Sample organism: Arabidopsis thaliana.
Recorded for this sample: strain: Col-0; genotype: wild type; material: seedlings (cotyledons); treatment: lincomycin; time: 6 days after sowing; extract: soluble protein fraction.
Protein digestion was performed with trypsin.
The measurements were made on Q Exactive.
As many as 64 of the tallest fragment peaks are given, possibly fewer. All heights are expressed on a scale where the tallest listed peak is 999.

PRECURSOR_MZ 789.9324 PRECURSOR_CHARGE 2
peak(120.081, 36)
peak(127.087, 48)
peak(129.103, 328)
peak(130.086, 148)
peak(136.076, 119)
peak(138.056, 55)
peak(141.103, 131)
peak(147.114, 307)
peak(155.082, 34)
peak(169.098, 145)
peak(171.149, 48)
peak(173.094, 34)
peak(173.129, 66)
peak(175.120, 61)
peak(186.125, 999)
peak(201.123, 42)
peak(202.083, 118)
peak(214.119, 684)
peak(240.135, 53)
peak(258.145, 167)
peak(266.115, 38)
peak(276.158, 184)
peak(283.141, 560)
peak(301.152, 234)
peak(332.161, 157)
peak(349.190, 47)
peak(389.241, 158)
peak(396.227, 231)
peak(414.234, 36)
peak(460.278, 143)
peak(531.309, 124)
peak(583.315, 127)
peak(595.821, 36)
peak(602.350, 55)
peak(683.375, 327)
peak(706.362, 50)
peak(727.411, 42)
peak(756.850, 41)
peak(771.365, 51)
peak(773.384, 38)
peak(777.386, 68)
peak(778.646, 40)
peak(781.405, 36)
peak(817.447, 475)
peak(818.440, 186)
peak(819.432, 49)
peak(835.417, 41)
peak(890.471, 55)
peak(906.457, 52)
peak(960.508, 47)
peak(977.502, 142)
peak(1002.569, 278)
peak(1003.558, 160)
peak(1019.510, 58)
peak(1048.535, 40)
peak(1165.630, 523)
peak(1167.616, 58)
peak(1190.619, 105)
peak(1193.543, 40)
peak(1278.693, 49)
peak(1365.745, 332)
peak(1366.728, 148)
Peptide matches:
1. NVSIYK[Carbamidomethyl]SQAAALEK, 0.90
Mods: carbamidomethylation on K6 | Mass error: +5.6 ppm | Share of listed intensity explained: 76% | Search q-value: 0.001
Ion assignments: 129.103 (y1-18); 130.086 (y1-17); 136.076 (imm Y); 147.114 (y1); 173.129 (SI-28 internal); 186.125 (a2); 201.123 (SI internal); 214.119 (b2); 258.145 (y2-18); 276.158 (y2); 283.141 (b3-18); 301.152 (b3); 349.190 (YK[Carbamidomethyl] internal); 389.241 (y3); 396.227 (b4-18); 414.234 (b4); 460.278 (y4); 531.309 (y5); 583.315 (y10(2+)); 595.821 (b11(2+)); 602.350 (y6); 683.375 (y12(2+)); 781.405 (prec-17(2+)); 817.447 (y8); 977.502 (b8); 1002.569 (y9); 1048.535 (b9); 1165.630 (y10); 1190.619 (b11); 1278.693 (y11); 1365.745 (y12)